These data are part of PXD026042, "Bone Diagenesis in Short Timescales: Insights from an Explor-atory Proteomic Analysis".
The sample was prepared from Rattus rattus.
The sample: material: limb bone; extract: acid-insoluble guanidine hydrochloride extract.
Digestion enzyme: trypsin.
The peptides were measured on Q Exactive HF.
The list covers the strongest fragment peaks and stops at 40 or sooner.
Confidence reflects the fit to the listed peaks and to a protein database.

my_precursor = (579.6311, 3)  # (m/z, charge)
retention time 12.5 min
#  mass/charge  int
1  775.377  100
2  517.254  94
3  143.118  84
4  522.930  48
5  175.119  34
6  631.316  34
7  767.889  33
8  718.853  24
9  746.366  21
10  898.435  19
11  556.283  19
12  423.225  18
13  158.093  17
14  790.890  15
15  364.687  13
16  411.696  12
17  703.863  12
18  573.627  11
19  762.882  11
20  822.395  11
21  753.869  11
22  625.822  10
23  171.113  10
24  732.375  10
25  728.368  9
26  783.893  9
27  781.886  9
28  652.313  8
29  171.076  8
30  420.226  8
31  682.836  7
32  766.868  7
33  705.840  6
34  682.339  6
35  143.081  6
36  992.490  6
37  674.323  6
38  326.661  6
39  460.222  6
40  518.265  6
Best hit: GLP[Oxidation]GERGRP[Oxidation]GPP[Oxidation]GSAGAR (70%)
Observed mass: 1735.871 Da
Fragment assignments:
- y16-NH3^2, 775.377
- a2, 143.118
- y16^3, 522.930
- y1, 175.119
- y7, 631.316
- y15-NH3^2, 718.853
- b16^2, 746.366
- y10, 898.435
- y12^2, 556.283
- y1-NH3, 158.093
- y8^2, 364.687
- precursor-H2O^3, 573.627
- y13-NH3^2, 625.822
- b2, 171.113
- y8, 728.368
- y16^2, 783.893
- b17^2, 781.886
- int(P[Oxidation]G), 171.076
- b8^2, 420.226
- b14^2 13C, 682.836
- b14^2, 682.339
- int(P[Oxidation]G-CO), 143.081
- b10-NH3, 992.490
- y6, 518.265